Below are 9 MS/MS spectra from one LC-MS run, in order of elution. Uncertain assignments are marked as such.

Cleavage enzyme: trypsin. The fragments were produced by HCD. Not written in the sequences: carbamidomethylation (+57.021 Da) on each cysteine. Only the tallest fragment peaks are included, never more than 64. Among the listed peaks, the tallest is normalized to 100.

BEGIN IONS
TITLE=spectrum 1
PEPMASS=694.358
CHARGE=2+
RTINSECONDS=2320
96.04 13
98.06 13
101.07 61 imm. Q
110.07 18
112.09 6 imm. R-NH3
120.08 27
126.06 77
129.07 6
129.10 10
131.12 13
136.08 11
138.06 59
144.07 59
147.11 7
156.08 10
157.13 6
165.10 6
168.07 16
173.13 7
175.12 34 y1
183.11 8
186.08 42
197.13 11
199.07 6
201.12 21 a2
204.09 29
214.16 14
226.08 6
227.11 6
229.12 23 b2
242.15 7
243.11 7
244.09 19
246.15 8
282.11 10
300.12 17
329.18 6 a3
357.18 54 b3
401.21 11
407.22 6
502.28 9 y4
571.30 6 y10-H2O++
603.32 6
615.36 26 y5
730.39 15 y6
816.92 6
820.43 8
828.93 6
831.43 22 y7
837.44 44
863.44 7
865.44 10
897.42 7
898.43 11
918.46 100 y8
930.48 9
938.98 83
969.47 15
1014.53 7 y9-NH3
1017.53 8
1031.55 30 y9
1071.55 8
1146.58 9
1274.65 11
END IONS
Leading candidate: LDQISTDLNNVR
P(correct): 0.90
Next best: -

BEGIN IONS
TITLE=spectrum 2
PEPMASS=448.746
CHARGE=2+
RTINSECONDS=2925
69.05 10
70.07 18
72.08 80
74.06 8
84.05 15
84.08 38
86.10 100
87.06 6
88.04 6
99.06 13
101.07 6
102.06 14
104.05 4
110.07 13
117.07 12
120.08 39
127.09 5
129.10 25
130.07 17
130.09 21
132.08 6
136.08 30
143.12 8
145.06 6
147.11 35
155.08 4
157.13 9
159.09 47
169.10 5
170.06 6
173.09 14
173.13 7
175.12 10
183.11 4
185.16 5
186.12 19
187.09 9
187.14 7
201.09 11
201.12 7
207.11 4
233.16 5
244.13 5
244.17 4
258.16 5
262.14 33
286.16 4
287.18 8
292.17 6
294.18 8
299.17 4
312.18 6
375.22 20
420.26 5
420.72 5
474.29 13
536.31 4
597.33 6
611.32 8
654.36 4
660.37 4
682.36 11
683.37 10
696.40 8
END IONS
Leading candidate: no confident match

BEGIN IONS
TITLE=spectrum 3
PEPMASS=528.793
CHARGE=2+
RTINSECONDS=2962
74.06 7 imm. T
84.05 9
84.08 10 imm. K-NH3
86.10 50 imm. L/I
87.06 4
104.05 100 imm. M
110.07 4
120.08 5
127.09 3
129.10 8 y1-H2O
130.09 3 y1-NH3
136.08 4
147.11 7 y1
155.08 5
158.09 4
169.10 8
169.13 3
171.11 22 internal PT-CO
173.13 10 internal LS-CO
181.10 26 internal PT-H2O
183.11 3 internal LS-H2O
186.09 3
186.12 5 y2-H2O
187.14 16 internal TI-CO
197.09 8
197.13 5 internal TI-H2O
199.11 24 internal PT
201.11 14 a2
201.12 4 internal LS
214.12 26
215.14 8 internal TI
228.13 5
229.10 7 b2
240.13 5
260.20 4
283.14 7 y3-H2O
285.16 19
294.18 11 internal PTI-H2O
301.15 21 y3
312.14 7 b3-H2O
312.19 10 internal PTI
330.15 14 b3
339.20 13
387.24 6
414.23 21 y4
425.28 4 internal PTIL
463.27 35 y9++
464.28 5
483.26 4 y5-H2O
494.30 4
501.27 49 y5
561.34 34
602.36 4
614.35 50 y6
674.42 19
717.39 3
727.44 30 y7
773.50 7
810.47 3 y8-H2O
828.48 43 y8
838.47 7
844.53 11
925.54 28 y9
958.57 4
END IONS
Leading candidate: MPTILSIN(-nh3)GK
P(correct): 0.75
Next best: another sequence or form (0.25)

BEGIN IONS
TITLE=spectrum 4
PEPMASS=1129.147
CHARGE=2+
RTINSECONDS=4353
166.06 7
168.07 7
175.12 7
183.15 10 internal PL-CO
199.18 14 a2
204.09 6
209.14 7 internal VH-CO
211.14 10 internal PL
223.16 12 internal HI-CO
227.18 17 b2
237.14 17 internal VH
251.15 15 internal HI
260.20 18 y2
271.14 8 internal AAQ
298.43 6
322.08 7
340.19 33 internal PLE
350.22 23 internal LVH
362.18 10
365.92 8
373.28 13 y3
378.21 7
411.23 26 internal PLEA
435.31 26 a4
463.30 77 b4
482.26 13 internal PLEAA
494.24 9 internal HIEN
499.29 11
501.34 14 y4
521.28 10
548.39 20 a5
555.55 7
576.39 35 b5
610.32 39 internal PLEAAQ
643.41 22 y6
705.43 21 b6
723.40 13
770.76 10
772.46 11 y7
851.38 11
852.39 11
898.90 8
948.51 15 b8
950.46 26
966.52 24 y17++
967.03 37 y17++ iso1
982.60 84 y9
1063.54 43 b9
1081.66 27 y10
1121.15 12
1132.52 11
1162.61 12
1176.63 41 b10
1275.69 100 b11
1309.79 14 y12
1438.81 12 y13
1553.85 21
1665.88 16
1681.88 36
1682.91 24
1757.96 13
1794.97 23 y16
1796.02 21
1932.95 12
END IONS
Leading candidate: ILVHIENEDIVPLEAAQLLK
P(correct): 0.99
Next best: -

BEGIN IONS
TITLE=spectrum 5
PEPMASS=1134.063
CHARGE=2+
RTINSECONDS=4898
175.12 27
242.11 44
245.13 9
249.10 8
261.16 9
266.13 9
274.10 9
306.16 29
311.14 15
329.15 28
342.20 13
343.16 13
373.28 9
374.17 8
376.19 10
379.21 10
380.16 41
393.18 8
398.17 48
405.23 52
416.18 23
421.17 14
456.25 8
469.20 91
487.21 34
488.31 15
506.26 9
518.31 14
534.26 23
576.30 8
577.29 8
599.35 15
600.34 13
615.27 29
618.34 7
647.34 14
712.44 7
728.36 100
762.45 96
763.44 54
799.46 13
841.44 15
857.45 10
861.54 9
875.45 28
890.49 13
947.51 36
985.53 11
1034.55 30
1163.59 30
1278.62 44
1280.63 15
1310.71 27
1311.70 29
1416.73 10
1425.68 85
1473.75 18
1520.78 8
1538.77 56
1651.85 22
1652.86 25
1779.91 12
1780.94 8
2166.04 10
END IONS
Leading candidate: no confident match

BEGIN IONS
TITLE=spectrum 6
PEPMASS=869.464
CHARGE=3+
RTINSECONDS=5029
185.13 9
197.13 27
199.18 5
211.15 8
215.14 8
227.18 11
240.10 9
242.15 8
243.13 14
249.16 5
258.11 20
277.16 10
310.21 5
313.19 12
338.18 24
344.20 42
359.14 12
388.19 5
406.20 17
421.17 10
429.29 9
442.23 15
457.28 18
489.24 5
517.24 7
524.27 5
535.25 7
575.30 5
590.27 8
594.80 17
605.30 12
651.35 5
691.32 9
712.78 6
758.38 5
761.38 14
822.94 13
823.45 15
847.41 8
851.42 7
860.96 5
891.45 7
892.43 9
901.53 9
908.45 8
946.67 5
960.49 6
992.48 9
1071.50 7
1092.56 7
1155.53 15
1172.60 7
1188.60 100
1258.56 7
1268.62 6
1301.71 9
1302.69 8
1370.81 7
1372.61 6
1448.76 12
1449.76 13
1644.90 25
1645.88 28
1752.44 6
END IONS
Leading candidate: not identified

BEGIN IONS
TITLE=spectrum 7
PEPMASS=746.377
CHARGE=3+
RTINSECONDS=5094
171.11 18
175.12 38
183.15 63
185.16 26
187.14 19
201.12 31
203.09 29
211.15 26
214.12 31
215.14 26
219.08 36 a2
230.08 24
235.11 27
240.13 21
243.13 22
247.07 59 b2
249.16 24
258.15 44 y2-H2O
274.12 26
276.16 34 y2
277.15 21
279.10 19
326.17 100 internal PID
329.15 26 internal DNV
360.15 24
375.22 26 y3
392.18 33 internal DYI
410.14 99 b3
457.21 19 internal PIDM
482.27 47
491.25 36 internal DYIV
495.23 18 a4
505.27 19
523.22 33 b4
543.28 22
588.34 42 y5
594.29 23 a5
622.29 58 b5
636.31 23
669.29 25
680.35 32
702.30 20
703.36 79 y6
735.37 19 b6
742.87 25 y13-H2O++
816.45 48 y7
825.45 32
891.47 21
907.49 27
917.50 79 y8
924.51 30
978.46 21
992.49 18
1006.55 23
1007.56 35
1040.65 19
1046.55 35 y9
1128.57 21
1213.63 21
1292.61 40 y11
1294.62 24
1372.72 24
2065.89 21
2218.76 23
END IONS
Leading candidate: MDYIVLPIDMETIDNVVEK
P(correct): 0.99
Next best: -

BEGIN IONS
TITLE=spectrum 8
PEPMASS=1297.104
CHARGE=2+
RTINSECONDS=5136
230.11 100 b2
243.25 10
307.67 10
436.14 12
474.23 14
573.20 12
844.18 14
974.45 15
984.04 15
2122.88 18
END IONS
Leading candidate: TQCDLCGVKFTRGPEN(deam)YFSPSK with an M+1 precursor
P(correct): 0.35
Next best: TQCDLCGVKFTRGPENYFSPSK with an M+2 precursor (0.25); another sequence or form (0.40)
Deamidation and a 13C precursor both add about 1 Da.

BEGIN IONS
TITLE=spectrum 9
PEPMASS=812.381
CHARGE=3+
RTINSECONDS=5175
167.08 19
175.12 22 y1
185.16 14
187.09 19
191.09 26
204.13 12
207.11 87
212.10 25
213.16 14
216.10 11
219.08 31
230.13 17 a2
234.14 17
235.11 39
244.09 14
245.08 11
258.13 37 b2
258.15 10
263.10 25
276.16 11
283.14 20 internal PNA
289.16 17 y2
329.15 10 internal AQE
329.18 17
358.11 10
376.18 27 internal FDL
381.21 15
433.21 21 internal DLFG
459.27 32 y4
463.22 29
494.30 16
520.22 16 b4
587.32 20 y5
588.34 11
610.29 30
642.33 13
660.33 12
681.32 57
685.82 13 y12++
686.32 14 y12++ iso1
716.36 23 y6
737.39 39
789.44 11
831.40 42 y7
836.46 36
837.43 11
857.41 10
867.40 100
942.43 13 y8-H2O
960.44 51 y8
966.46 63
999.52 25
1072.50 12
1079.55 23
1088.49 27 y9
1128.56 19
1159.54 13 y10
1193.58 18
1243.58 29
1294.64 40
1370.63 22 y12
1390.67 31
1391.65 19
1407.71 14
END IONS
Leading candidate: AWFDLFGLDPNAQEDEQGINR
P(correct): 0.99
Next best: -